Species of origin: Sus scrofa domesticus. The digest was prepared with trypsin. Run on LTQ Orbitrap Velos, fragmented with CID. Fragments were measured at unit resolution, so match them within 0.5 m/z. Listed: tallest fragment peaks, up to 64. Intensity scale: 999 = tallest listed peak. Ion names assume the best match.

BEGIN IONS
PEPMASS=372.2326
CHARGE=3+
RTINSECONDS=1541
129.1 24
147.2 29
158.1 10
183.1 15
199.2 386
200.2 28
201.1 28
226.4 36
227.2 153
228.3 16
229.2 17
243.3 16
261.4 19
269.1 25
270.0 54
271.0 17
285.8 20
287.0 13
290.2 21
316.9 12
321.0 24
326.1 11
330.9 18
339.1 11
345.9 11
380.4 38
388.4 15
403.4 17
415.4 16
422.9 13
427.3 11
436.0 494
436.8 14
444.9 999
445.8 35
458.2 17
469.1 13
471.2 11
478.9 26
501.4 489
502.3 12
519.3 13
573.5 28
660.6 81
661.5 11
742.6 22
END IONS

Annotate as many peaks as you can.
147.2 is y1, 573.5 is y5, 660.6 is y6, 380.4 is y7++, 444.9 is y8++, 501.4 is y9++, 227.2 is b2, 129.1 is y1-H2O, 742.6 is y7-NH3, 436.0 is y8-H2O++, 199.2 is a2, 661.5 is y6 isotope

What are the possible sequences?
1. IIEVSGQKIK | 99%

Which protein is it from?
Ras-related protein Rab-14 (RAB14, Q52NJ6), residues 52 to 61 (other genes whose proteins hold it: 1).

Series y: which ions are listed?
y1, y5, y6, y7, y8 and y9.

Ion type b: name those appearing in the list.
b2.

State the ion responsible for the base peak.
Ion y8++ is the peak at m/z 444.9: the last 8 residues (EVSGQKIK), charge 2+.